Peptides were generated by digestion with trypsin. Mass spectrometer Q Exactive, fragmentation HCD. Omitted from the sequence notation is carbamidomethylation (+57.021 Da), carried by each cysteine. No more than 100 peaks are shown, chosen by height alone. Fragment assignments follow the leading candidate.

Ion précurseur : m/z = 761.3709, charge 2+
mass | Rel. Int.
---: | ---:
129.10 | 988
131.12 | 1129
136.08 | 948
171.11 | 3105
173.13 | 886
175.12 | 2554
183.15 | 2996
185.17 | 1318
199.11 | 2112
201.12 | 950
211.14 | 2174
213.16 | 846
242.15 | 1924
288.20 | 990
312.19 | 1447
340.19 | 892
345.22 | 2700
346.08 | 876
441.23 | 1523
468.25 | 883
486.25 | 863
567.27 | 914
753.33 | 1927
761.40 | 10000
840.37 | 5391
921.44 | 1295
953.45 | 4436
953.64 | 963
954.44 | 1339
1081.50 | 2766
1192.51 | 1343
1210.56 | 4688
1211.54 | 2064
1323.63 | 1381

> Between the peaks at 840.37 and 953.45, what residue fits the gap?
That is a gap of 113.08, so it matches leucine or isoleucine (L/I) (residue mass 113.08).

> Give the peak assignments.
175.12 y1 | 567.27 y4 | 753.33 y6 | 840.37 y7 | 953.45 y8 | 1081.50 y9 | 1210.56 y10 | 1323.63 y11 | 199.11 b2 | 312.19 b3 | 441.23 b4 | 171.11 a2 | 173.13 internal-LS-CO | 183.15 internal-PI-CO | 201.12 internal-LS | 211.14 internal-PI | 242.15 internal-QL | 340.19 internal-PIE | 468.25 internal-PIEQ

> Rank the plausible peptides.
TPIEQLSGENFMR
Assignment confidence: high, 99%